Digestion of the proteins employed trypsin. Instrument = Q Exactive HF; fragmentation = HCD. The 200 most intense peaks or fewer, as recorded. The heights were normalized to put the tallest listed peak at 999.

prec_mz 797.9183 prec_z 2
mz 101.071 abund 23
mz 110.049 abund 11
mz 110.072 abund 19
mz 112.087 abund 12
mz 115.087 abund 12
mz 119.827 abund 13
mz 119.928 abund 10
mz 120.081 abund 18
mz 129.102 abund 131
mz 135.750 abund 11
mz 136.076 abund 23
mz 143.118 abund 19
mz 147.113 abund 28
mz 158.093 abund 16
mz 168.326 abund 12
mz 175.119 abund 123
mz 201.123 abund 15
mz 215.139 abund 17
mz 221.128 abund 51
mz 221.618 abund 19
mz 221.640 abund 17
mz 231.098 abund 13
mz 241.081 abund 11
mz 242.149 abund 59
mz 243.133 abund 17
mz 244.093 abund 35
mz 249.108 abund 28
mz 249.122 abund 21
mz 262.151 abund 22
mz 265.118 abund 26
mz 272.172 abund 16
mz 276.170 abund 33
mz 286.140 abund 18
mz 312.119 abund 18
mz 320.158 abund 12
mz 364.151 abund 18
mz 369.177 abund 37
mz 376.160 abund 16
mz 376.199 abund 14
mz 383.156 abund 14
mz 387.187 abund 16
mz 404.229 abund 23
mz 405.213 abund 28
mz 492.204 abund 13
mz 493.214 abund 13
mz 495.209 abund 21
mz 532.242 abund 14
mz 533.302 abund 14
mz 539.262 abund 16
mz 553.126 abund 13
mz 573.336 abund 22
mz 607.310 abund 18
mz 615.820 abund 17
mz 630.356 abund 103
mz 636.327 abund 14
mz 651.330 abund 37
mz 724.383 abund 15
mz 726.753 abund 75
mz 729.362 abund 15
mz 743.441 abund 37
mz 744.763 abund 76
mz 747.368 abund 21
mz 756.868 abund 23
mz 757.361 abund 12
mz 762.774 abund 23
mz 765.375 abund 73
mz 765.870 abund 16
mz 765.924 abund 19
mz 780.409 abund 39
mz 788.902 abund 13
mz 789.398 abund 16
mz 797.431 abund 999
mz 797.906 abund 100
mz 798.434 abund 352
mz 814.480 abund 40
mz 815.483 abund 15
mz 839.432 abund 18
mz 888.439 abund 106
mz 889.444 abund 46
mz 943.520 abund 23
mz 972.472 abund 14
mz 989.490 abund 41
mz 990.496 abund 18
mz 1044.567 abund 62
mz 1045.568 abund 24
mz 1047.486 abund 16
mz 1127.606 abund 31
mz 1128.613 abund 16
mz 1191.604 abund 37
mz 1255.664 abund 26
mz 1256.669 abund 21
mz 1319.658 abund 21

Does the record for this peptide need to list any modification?
Yes, it bears oxidation on M4.

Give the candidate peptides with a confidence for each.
{"FKQM(+15.99)TEAIGPSTIR": "very high"}

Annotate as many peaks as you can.
y1 175.119; y6 630.356; y10 1044.567; internal AIG 242.149; y8 814.480; y7 743.441; y12-H2O++ 651.330; y11 1191.604; b2 276.170; y11-CH4SO 1127.606; y12-CH4SO 1255.664; y10 isotope 1045.568; Imm-Q 101.071; y9 943.520; b3 404.229; y5 573.336; y12-CH4SO isotope 1256.669; y12 1319.658; internal PST 286.140; Imm-F 120.081; prec-NH3++ 789.398; y1-NH3 158.093; y11-CH4SO isotope 1128.613; y8 isotope 815.483; y13++ 724.383; Imm-R-NH3 112.087

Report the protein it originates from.
Major vault protein (MVP, Q14764), residues 795 to 808.

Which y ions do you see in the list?
y1, y5, y6, y7, y8, y9, y10, y11, y12 and y13.

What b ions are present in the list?
b2 and b3.